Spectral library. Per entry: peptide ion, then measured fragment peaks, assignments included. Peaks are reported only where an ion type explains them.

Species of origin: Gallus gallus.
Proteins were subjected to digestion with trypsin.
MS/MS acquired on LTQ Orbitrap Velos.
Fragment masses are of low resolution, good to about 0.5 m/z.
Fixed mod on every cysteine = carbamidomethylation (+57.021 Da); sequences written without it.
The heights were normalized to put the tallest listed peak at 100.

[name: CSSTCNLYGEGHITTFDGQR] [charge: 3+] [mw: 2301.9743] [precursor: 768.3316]
|m/z|norm. int.|Ion|
|---|---|---|
|248.1|14|b2|
|360.2|18|y3|
|566.2|12|y10^2+|
|622.3|11|y5|
|659.7|56|y12^2+|
|723.5|15|y6|
|741.1|100|y13^2+|
|797.8|28|y14^2+|
|823.5|7|b7|
|824.5|38|y7|
|854.5|31|y15^2+|
|934.5|48|y16^2+|
|937.5|15|y8|
|938.6|8|y8 13C|
|972.4|11|b17^2+|
|985.2|96|y17^2+|
|1019.5|15|y18-H2O^2+|
|1028.3|21|y18^2+|
|1072.4|17|y19^2+|
Confidence: 99%

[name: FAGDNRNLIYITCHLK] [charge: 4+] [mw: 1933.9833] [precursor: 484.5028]
|m/z|norm. int.|Ion|
|---|---|---|
|191.1|9|a2|
|329.7|2|y5^2+|
|386.5|3|y6^2+|
|391.2|6|b4|
|444.8|2|b8^2+|
|516.0|42|y12^3+|
|524.7|2|y8^2+|
|557.4|4|y4|
|573.3|100|y14^3+|
|583.1|2|b10^2+|
|597.0|44|y15^3+ or b15^3+|
|658.4|11|y5|
|659.4|3|y5 13C|
|771.5|4|y6|
|934.6|4|y7|
|935.7|3|y7 13C|
Confidence: 99%